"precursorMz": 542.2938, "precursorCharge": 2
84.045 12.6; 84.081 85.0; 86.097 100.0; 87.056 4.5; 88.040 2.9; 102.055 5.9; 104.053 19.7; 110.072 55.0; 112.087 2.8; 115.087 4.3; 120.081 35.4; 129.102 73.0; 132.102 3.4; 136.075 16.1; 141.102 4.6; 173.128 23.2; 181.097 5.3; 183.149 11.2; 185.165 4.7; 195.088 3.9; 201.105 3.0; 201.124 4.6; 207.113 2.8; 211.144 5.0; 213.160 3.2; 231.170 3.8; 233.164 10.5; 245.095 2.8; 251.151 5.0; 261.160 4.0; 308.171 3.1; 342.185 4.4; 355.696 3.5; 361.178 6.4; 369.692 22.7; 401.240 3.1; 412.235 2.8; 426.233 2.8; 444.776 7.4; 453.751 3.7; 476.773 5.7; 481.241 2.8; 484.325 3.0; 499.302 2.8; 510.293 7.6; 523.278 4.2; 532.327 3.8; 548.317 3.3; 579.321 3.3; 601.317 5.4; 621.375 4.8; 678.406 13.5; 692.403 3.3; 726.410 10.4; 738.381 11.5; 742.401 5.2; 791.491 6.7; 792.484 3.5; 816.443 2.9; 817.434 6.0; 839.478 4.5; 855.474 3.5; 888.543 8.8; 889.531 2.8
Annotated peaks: immonium L/I 86.097, immonium H 110.072, immonium M 104.053, y6-CH4SO 678.406, y8-CH4SO 888.543, precursor-CH4SO^2+ 510.293, y8-CH4SO^2+ 444.776, y7-CH4SO 791.491, y8^2+ 476.773, y6 742.401, b3 342.185, y1 132.102, y4 548.317, internal LGH 308.171, a2 201.105, y4-CH4SO 484.325, immonium R-NH3 112.087
Likeliest peptide: MPLGHIM[Oxidation]RL - weak, 50% / M[Oxidation]PLGHIMRL - very weak, 35%
The fragments leave the site open.
Organism: Homo sapiens
Measured neutral mass: 1082.573 Da

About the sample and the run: The sample comes from Homo sapiens. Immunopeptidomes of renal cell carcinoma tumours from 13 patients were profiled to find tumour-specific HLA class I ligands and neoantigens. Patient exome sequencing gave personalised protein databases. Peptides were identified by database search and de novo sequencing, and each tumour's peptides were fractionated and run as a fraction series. Recorded for this sample: material: kidney tumour tissue; clinical group: renal cell carcinoma; extract: HLA class I immunopeptides (W6/32 immunoprecipitation); fraction: 6. Protease treatment was omitted before the peptides were measured. Spectrometer: Q Exactive HF.